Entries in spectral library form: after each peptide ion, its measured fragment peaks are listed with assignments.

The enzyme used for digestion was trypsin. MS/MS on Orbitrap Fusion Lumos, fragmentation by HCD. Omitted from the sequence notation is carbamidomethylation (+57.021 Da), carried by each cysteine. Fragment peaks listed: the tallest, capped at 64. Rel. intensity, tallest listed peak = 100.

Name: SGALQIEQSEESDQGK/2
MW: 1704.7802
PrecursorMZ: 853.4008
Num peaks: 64
126.055 3
138.055 15
145.050 3
163.061 15
168.066 18
178.176 15
178.186 8
186.077 8
204.087 100
204.135 4 y2
216.098 8 b3
242.151 3 int. LQ
301.187 4 a4
311.173 1 b4-H2O
325.114 5
329.183 8 b4
332.194 3 y3
346.210 2
366.140 27
429.247 1 a5
439.231 2 b5-H2O
440.212 3 b5-NH3
447.221 2 y4
457.242 10 b5
525.305 2
528.193 6
529.197 7
534.254 5 y5
542.332 2 a6
553.301 3 b6-NH3
570.326 11 b6
586.287 2
606.304 1
663.298 4 y6
680.307 2 y12-H2O 2+
680.809 2 y12-H2O 2+ 13C
689.308 4 y12 2+
690.250 2
691.250 8
699.367 4 b7
745.854 4 y13 2+
774.401 2
792.340 3 y7
827.431 3 b8
835.451 7
841.474 2
844.394 5 prec-H2O 2+
844.891 7 prec-NH3 2+
879.371 11 y8
905.551 1
961.512 3
962.517 3
990.407 3 y9-NH3
1007.429 10 y9
1043.498 1 b10
1118.459 3 y10-H2O
1136.472 29 y10
1172.550 3 b11
1232.531 1 y11-NH3
1249.557 24 y11
1359.618 2 y12-H2O
1360.591 3 y12-NH3
1377.611 9 y12
1502.659 2 b14
P(correct): 0.99

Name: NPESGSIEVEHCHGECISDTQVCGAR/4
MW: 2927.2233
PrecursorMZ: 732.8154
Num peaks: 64
129.103 20
133.043 12 immonium C(cam)
136.076 6
138.055 8
147.113 8
175.119 20 y1
178.178 15
184.108 12 a2
195.077 28 b2-NH3
199.108 12 int. PE-CO
201.124 8 int. SI
204.087 8
212.103 25 b2
217.082 8 int. ES
226.119 9
227.103 12 int. PE
230.114 9 int. TQ
232.109 6 y4 2+
246.127 8
282.109 7
303.178 25 y3
306.108 8
307.093 11
323.135 8 b3-H2O
324.119 18 b3-NH3
341.146 15 b3
347.103 7 int. GEC
391.125 8
446.183 11 y4-NH3
463.209 100 y4
465.209 6
561.233 6
562.278 98 y5
570.229 9
596.893 7
673.310 19 y6-NH3
690.337 46 y6
723.276 6
741.788 9
775.320 7
784.328 6
791.384 54 y7
797.306 7
798.324 7
806.314 6
849.330 6
854.829 6
886.344 17
889.379 7 y8-NH3
897.864 6
899.368 9
906.411 47 y8
911.860 7 b16 2+
954.890 7
975.433 15 y9-H2O
976.423 17 y9-NH3
985.410 8
993.443 85 y9
1008.405 6 y17 2+
1057.946 6 y18 2+
1106.529 12 y10
1122.470 10 y19 2+
1266.548 7 y11
1322.536 6 b12-NH3
P(correct): 0.99

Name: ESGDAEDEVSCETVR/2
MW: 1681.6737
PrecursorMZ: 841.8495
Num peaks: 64
126.055 18
129.103 7
136.076 4
138.056 22
147.113 5
155.082 6
168.066 11
171.077 5
175.119 20 y1
178.177 100
178.187 42
181.061 6
186.077 9
187.144 8
189.087 6 a2
199.072 10 b2-H2O
201.088 8 int. AE
204.087 20
210.088 7
215.140 5
216.098 4
226.119 4
228.135 5
244.093 6 int. GDA
244.166 7
245.077 6 int. ED
256.093 5 b3-H2O
258.108 4
260.088 8 int. SGD
316.115 6 int. DAE
325.116 11
331.126 5 int. SGDA
343.127 5
353.110 5
357.251 22
371.121 38 b4-H2O
375.236 10 y3
429.177 5
442.158 17 b5-H2O
459.897 4
467.227 6
470.262 5
475.221 4
504.280 4 y4
571.201 4 b6-H2O
664.311 14 y5
686.228 5 b7-H2O
747.992 5
751.344 67 y6
823.471 8
824.454 20
850.413 44 y7
961.442 8 y8-H2O
962.458 5
979.455 28 y8
1077.472 5
1094.480 58 y9
1205.517 8 y10-H2O
1223.527 36 y10
1276.541 5 y11-H2O
1294.562 20 y11
1387.322 5
1466.602 7 y13
1897.946 4
P(correct): 0.99